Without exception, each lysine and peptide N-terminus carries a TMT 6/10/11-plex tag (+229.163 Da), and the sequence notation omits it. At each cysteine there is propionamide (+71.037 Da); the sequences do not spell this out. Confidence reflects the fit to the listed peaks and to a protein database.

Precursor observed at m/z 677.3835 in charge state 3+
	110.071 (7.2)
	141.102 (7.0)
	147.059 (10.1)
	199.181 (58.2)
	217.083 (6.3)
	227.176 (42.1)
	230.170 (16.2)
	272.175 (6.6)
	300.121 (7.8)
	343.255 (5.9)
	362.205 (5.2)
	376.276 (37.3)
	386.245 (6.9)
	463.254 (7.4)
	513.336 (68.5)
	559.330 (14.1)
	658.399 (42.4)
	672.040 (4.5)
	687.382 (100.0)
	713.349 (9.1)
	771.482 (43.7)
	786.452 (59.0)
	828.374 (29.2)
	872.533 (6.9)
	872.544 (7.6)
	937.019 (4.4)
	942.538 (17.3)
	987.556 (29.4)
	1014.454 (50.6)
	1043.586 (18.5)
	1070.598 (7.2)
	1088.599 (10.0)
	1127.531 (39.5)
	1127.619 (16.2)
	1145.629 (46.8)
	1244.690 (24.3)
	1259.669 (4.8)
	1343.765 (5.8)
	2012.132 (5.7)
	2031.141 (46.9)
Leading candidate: LSEVITDTGVVCHK
Match confidence: 0.99
Intensity explained: 63%; Backbone bonds with an ion: 12 of 13; Organism: Mus musculus; Neutral mass: 2029.129 Da; Order not fixed by the main ion series: S2-E3
Labelled peaks: 687.382: y3 | 513.336: y2 | 786.452: y4 | 1145.629: b9 | 771.482: b5 | 658.399: b4 | 376.276: y1 | 987.556: b7 | 1244.690: b10 | 1043.586: y7 | 942.538: y6 | 230.170: whole tag | 1127.619: b9-H2O | 559.330: b3 | 1088.599: b8 | 110.071: immonium H | 1070.598: b8-H2O | 872.533: b6 | 217.083: internal SE | 343.255: b1 | 1343.765: b11 | 1259.669: y9

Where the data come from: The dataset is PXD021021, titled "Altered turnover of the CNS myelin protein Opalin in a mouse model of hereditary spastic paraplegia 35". Source species: Mus musculus. Sample conditions: material: brain myelin; mixed conditions: wild type and FA2H knockout at 6, 13 and 17 months. Protein cleavage by trypsin. The spectra were recorded on LTQ Orbitrap Velos. Processing: isotope clusters collapsed and converted to charge 1; other peaks left as measured.